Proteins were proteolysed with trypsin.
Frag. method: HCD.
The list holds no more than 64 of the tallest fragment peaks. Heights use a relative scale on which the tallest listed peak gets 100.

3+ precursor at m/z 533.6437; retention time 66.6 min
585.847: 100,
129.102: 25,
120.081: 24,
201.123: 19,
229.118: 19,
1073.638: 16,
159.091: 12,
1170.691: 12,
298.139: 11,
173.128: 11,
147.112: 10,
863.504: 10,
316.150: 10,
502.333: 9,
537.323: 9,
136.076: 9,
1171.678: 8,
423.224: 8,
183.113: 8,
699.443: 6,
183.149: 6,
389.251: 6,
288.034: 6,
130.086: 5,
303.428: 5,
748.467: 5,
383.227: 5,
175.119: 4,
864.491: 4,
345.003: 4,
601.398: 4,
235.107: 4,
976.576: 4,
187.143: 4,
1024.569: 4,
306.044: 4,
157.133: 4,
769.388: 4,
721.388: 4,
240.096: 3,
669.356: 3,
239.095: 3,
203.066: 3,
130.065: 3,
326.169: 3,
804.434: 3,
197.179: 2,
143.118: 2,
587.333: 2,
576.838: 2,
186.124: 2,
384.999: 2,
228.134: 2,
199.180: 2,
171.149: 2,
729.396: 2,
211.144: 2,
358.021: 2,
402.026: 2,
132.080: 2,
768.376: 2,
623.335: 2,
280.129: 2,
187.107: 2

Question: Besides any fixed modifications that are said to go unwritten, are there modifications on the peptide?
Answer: No, there is none to report.

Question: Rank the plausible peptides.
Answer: IDSLPPIDFVLGGKK (near certain, 99%)

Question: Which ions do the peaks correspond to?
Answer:
y11(2+)	585.847
y1-H2O	129.102
F immonium	120.081
a2	201.123
b2	229.118
y10	1073.638
y11	1170.691
b3-H2O	298.139
y1	147.112
y8	863.504
b3	316.150
y5	502.333
y10(2+)	537.323
int PPID	423.224
int LP-CO	183.149
y4	389.251
y1-NH3	130.086
y7	748.467
y6	601.398
y9	976.576
int PPIDFV	669.356
int DS	203.066
int PID	326.169
y11-H2O(2+)	576.838
int GK	186.124
int LGG	228.134
int LP	211.144
b6	623.335